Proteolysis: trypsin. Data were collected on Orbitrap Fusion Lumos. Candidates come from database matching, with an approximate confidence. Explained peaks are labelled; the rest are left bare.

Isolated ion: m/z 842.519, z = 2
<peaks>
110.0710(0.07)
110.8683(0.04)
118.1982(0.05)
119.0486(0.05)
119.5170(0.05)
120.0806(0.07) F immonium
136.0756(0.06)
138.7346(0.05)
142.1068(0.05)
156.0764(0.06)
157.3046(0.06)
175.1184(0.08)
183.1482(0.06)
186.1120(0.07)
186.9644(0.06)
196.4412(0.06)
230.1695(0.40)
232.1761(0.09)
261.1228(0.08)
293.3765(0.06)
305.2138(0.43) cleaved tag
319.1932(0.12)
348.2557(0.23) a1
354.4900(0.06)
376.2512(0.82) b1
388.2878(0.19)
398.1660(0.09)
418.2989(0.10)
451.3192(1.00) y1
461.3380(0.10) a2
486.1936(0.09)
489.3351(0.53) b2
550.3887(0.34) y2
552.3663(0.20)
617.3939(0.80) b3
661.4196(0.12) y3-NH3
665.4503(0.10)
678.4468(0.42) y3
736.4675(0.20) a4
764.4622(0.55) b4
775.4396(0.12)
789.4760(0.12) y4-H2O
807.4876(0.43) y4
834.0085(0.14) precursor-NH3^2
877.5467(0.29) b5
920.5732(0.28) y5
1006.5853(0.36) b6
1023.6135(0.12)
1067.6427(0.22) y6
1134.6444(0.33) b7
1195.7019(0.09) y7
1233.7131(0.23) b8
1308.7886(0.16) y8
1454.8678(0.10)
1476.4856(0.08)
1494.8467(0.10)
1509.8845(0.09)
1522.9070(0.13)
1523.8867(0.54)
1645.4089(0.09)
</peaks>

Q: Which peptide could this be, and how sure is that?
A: {"(+304.21)-ALQFLEQVK(+304.21)": "secure"}

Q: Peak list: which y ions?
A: y1, y2, y3, y4, y5, y6, y7 and y8.

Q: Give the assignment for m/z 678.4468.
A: m/z 678.4468 = y3; the last 3 residues (QVK), charge 1+.

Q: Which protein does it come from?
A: T-complex protein 1 subunit zeta (Cct6a, P80317), residues 130 to 138.